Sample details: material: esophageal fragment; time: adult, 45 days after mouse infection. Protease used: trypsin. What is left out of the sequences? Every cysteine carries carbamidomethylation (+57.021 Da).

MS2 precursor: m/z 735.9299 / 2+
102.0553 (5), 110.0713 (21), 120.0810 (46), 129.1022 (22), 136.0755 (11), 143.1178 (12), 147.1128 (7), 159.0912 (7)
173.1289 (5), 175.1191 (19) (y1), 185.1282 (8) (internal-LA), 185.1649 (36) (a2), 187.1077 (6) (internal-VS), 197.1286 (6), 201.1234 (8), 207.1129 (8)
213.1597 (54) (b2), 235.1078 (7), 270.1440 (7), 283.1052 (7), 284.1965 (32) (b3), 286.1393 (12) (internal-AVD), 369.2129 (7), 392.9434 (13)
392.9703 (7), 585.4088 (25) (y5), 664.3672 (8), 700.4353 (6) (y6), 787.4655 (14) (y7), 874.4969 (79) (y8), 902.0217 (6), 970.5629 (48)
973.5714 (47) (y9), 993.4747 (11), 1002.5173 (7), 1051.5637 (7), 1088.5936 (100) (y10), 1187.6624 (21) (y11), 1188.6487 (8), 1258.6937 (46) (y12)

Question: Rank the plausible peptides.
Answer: VLAVDVSSDLALIR
Reliability: confident